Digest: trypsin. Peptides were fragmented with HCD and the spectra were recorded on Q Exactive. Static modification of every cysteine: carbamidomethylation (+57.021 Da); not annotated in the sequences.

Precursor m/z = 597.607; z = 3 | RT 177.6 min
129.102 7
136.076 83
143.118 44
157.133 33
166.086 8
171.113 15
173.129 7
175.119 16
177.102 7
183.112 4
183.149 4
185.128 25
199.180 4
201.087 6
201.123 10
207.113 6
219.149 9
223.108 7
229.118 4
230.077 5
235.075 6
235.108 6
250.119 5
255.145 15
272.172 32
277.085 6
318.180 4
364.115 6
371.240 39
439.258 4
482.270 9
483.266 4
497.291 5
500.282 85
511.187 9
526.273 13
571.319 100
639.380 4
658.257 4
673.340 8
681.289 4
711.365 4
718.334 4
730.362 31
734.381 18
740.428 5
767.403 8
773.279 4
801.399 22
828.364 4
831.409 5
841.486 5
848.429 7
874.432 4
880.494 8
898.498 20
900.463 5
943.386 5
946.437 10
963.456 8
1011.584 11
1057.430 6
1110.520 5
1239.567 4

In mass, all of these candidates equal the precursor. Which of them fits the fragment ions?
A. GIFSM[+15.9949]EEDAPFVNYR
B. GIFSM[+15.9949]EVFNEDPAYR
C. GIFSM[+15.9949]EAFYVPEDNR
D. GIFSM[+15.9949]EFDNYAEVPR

It is D, GIFSM[+15.9949]EFDNYAEVPR. b and y ion matches: 6 for A, 6 for B, 6 for C and 16 for D.

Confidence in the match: 99%
Peaks accounted for: y1 175.119 | y2 272.172 | y3 371.240 | y4 500.282 | y5 571.319 | y6 734.381 | y7 848.429 | y8 963.456 | y9 1110.520 | y10 1239.567 | b2 171.113 | b3 318.180 | b6 681.289 | b7 828.364 | b8 943.386 | b9 1057.430 | y2-17 255.145 | y4-18 482.270 | a2 143.118 | int. AE 201.087 | int. EV-28 201.123 | int. FS-28 207.113 | int. EV 229.118 | int. DN 230.077 | int. SM[+15.9949] 235.075 | int. FS 235.108 | int. M[+15.9949]E 277.085 | int. SM[+15.9949]E 364.115 | int. FSM[+15.9949]E 511.187 | Imm-Y 136.076